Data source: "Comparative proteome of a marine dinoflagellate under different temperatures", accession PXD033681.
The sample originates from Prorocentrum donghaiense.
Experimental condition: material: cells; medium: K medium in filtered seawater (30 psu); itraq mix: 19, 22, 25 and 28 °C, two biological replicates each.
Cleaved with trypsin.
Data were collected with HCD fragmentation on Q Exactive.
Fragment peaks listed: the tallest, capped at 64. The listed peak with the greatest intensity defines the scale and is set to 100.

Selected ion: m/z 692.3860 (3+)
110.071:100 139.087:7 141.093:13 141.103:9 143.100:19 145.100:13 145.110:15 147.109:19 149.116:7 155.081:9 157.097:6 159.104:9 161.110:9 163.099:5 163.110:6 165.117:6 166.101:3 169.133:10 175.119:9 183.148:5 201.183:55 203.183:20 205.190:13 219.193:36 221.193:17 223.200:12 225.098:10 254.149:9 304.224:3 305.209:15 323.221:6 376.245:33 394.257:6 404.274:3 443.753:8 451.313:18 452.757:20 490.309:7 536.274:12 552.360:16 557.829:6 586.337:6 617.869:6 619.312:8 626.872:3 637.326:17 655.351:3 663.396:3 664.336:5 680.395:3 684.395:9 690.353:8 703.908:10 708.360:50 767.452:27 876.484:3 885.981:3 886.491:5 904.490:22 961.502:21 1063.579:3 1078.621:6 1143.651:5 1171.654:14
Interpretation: (itraq8)-AC(cam)TAPVGPLHSQTK(itraq8) - 0.99
Elemental formula: C76[13C]14H151N25[15N]2O26S; Intensity explained: 55%; Cleavages seen: 10 of 13; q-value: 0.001; Protein match: Uncharacterized protein (PCOR1329_LOCUS51710, A0ABN9UUR1); Order not fixed by the main ion series: P5-V6, P8-L9, S11-Q12
Fragment annotation: 451.313 (y1), 552.360 (y2), 767.452 (y4), 452.757 (y5 2+), 557.829 (y7 2+), 586.337 (y8 2+), 684.395 (y10 2+), 376.245 (b1), 536.274 (b2), 637.326 (b3), 708.360 (b4), 904.490 (b6), 961.502 (b7), 1171.654 (b9), 663.396 (y3-NH3), 886.491 (y5-H2O), 443.753 (y5-H2O 2+), 626.872 (y9-H2O 2+), 619.312 (b3-H2O), 690.353 (b4-H2O), 876.484 (a6), 155.081 (int(GP)), 157.097 (int(VG)), 225.098 (int(HS)), 254.149 (int(PVG)), 664.336 (int(PLHSQT)), 110.071 (immonium H), 305.209 (intact tag)